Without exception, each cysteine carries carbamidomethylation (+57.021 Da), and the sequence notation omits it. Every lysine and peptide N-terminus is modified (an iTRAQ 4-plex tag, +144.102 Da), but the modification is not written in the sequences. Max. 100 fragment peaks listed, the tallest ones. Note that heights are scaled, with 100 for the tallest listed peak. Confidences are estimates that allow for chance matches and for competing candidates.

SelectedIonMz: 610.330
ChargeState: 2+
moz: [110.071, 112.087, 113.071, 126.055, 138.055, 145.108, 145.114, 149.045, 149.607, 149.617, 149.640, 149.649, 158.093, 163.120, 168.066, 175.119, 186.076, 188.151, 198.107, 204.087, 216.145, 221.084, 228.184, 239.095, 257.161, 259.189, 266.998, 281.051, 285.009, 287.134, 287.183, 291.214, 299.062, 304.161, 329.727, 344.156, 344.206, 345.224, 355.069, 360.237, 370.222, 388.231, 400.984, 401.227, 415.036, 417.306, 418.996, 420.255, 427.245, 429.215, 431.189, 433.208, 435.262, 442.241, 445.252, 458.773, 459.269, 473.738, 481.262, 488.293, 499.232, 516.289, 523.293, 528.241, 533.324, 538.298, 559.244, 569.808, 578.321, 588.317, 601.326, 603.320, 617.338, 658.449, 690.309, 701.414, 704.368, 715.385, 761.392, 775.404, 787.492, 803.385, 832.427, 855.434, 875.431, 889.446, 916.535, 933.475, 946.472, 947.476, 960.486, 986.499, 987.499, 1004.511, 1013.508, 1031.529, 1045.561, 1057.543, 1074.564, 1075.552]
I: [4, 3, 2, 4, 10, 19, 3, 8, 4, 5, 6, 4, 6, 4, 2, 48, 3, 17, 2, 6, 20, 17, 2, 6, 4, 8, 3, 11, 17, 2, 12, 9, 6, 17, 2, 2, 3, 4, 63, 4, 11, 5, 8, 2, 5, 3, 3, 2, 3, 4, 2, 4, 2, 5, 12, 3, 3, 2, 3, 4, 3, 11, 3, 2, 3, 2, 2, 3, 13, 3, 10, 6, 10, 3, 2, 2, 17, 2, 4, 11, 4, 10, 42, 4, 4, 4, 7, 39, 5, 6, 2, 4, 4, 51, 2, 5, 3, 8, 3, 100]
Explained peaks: 175.12 -> y1 +R, 345.22 -> y3 +AV, 459.27 -> y4 +N, 617.34 -> y6 +GT, 704.37 -> y7 +S, 775.40 -> y8 +A, 832.43 -> y9 +G, 933.48 -> y10 +T, 1004.51 -> y11 +A, 216.15 -> b1 +A, 287.18 -> b2 +A, 388.23 -> b3 +T, 445.25 -> b4 +G, 516.29 -> b5 +A, 603.32 -> b6 +S, 761.39 -> b8 +GT, 875.43 -> b9 +N, 946.47 -> b10 +A, 158.09 -> y1-NH3, 257.16 -> y2-NH3, 442.24 -> y4-NH3, 986.50 -> y11-H2O, 370.22 -> b3-H2O, 427.25 -> b4-H2O, 188.15 -> a1, 259.19 -> a2, 360.24 -> a3, 488.29 -> a5, 601.33 -> precursor-H2O 2+, 287.13 -> int(TNA), 344.16 -> int(GTNA), 112.09 -> immonium R-NH3, 145.11 -> cleaved tag, 947.48 -> b10 iso1, 987.50 -> y11-H2O iso1
Candidates:
  AATGASGTNAVR [99%]
PTMs: only the fixed ones | Elemental formula: C46[13C]3H86N17[15N]O18 | Share of listed intensity explained: 47% | Bonds covered: 10 of 11 | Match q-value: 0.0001 | Protein's organism: Mus musculus | Residues whose order the peaks leave open: G7-T8

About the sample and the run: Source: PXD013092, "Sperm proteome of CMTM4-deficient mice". Sample organism: Mus musculus. The sample: material: sperm; itraq mix: Cmtm4 knockout and wild type. Proteolysis: trypsin. What were the spectra measured on? Q Exactive.